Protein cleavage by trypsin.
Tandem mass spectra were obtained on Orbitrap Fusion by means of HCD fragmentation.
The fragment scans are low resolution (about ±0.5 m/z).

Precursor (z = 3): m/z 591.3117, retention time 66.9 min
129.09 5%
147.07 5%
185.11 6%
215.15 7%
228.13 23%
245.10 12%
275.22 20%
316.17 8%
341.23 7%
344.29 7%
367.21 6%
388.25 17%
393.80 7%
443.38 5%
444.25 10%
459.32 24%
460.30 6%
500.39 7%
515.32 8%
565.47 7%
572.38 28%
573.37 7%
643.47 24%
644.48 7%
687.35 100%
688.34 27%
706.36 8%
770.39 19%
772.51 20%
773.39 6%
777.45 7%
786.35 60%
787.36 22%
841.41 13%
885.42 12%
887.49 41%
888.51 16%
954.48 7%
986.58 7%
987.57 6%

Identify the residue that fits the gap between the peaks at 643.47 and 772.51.
The spacing comes out at 129.04. That corresponds to glutamate (E), residue mass 129.04.

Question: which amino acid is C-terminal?
K = lysine.

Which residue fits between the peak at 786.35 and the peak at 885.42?
Spacing 99.07 -> valine (V), residue mass 99.07.

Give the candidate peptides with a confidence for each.
1. RSEAAGDVVDEAIAIGAK (very strong, 99%)

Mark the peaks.
* 687.35 = b7
* 786.35 = b8
* 887.49 = y9
* 572.38 = y6
* 688.34 = b7 13C
* 459.32 = y5
* 643.47 = y7
* 787.36 = b8 13C
* 772.51 = y8
* 275.22 = y3
* 388.25 = y4
* 888.51 = y9 13C
* 885.42 = b9
* 444.25 = b4 or y9(2+)
* 515.32 = b5
* 344.29 = b7(2+)
* 986.58 = y10
* 393.80 = b8(2+)
* 573.37 = y6 13C
* 565.47 = b11(2+)
* 644.48 = y7 13C
* 460.30 = y5 13C
* 773.39 = y8 13C
* 987.57 = y10 13C
* 147.07 = y1
* 443.38 = b9(2+)

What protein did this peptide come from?
CoA-binding protein (N4G62_08610, A0ABU5LQT4, Sphingomonas sanguinis), residues 82 to 99.

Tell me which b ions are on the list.
b5, b7, b8, b9 and b11.

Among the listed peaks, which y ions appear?
y1, y3, y4, y5, y6, y7, y8, y9 and y10.